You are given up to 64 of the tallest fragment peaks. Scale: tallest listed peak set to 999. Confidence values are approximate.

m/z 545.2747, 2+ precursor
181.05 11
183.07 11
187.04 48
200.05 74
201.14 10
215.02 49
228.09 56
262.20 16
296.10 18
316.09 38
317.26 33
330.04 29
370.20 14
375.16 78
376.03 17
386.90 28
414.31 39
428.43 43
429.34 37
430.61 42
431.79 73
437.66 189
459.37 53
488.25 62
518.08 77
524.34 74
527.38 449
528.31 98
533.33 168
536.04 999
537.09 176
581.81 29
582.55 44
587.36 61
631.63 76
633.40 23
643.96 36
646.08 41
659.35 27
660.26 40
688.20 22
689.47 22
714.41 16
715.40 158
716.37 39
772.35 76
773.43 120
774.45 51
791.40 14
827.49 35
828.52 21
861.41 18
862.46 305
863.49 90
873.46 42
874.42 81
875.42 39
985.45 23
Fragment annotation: 459.37 -> y3 +YDR[+6.0201], 587.36 -> y4 +Q, 715.40 -> y5 +Q, 862.46 -> y6 +F, 431.79 -> y6²⁺, 228.09 -> b2 +NL, 375.16 -> b3 +F, 200.05 -> a2, 536.04 -> p-H2O²⁺, 376.03 -> b3 M+1, 716.37 -> y5 M+1, 863.49 -> y6 M+1
Proposed sequence: NLFQQYDR[+6.0201] (99%)
Monoisotopic mass: 1088.5346 Da | Precursor mass error: +0.2 ppm | Explained intensity: 43% | Backbone bonds with an ion: 4 of 7 | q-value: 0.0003 | Protein's organism: Homo sapiens | Order taken from the database: N1-L2, Y6-R8

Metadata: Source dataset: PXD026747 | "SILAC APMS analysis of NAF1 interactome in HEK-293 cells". The material is from Homo sapiens. For digestion, trypsin was used. Recorded on LTQ Orbitrap Elite. Fragment m/z values are accurate only to about 0.5.